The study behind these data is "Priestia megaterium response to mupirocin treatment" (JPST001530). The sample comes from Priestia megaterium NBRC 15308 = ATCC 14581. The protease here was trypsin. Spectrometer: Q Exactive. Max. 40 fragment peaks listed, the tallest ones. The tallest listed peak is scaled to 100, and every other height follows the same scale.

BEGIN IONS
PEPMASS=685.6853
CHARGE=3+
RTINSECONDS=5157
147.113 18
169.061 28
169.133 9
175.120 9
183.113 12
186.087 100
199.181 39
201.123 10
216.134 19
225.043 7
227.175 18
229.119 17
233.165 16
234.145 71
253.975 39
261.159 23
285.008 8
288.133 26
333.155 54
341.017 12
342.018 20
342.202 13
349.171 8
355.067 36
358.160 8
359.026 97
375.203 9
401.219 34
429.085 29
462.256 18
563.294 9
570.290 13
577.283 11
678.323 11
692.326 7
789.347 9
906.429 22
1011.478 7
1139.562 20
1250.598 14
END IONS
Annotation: {"y1 +K": 147.113, "y2 +S": 234.145, "y3 +D": 349.171, "y4 +L": 462.256, "y5 +D": 577.283, "y10": 1139.562, "y10++": 570.290, "y12++ +DE": 692.326, "b2 +AN": 186.087, "b3 +F": 333.155, "y2-H2O": 216.134, "y11-H2O": 1250.598, "b2-NH3": 169.061, "internal LI-CO": 199.181, "internal LD-CO": 201.123, "internal LI": 227.175, "internal LD": 229.119, "internal FL-CO": 233.165, "internal FL": 261.159, "internal ILD": 342.202, "internal LDE": 358.160, "internal NFL": 375.203, "internal PTNHL": 563.294, "internal PTNHLD": 678.323}
Candidate sequences:
  ANFLILDEPTNHLDLDSK | 0.99
Elemental formula: C91H143N23O31
Error: +1.0 ppm
Bond coverage: 9 of 17
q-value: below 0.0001
From protein: Heme ABC exporter, ATP-binding protein CcmA (ccmA, A0A0B6AR74)
Species: Priestia megaterium
Measured neutral mass: 2054.034 Da
Order taken from the database: A1-N2, D7-E8, P9-L13